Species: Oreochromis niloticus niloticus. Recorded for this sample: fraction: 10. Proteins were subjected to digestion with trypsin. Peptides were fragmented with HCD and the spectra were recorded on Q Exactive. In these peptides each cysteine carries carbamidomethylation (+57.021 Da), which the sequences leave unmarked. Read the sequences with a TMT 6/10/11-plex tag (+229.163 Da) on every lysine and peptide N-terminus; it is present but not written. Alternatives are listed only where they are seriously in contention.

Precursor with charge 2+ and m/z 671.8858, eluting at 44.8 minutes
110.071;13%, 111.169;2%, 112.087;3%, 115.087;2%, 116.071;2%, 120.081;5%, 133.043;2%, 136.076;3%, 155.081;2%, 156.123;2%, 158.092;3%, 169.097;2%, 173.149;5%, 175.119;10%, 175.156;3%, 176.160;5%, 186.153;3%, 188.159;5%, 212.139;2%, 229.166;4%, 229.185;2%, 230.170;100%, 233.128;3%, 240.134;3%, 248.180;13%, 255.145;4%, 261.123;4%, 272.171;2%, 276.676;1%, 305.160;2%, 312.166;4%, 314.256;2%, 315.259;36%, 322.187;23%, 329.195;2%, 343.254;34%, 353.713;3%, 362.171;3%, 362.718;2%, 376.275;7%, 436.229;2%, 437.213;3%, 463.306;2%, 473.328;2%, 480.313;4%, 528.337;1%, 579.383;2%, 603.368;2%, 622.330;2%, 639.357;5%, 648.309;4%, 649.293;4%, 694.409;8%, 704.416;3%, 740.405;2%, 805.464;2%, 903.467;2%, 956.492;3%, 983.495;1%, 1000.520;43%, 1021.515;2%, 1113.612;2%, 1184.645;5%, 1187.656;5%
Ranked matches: {"IPYTPAAAGPR": 0.99}
PTMs: only the fixed ones; Theoretical neutral mass: 1341.7608 Da; Precursor mass error: -2.8 ppm; Intensity explained: 61%; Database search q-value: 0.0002; Organism: Oreochromis niloticus; Observed mass: 1341.757 Da; Order not shown by the fragments: P5-A8
Fragment annotation: 230.170: cleaved tag, 1000.520: y10, 315.259: a1, 343.254: b1, 175.119: y1, 639.357: y7, 312.166: y3-NH3, 255.145: y2-NH3, 240.134: internal-PAA, 136.076: immonium Y, 158.092: y1-NH3, 362.171: internal-PYT, 704.416: b4, 112.087: immonium R-NH3, 740.405: y8, 903.467: y9, 272.171: y2, 622.330: y7-NH3, 329.195: y3, 603.368: b3, 983.495: y10-NH3